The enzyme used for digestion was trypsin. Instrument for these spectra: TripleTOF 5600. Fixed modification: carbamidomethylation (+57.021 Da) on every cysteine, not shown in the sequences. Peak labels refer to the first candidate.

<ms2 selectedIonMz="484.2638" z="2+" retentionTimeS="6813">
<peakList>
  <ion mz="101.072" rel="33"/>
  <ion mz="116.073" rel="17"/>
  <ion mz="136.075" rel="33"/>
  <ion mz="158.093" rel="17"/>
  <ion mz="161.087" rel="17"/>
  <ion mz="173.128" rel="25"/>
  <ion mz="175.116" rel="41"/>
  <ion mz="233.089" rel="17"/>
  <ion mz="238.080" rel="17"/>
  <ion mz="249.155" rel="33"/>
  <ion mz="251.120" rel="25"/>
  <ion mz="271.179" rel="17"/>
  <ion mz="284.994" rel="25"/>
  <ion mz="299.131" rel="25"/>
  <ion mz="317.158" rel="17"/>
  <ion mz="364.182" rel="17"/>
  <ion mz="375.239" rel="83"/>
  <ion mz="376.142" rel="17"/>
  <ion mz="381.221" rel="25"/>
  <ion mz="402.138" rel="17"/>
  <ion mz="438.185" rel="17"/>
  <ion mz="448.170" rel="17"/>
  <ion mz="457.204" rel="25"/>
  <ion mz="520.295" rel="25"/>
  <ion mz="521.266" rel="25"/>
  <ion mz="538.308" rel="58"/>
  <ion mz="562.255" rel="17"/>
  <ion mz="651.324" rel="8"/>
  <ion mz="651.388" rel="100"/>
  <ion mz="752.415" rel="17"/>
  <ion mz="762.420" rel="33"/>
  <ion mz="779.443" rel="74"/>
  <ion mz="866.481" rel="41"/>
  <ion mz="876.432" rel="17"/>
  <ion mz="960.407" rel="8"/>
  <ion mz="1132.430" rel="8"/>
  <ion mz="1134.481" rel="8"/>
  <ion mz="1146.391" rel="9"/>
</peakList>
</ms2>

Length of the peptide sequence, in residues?
Length: 8 residues.

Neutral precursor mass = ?
First m/z − 1.00728, then × 2: 966.513 Da.

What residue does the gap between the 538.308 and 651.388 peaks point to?
A gap of 113.080 fits leucine or isoleucine (L/I), residue mass 113.084.

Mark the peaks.
y5 651.388
y3 375.239
y6 779.443
y4 538.308
y1 175.116
y7 866.481
Imm-Q 101.072
Imm-Y 136.075
y6-NH3 762.420
b3-H2O 299.131
y6-H2O++ 381.221
y4-H2O 520.295
y4-NH3 521.266
y1-NH3 158.093
y2-NH3 271.179

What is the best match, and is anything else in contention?
TSQIYSIR
Conf.: 99%

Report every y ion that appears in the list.
y1, y3, y4, y5, y6 and y7.

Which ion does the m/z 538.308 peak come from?
Peak m/z 538.308 -> y4: the last 4 residues (YSIR), charge 1+.

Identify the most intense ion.
The ion y5 accounts for m/z 651.388: the last 5 residues (IYSIR), charge 1+.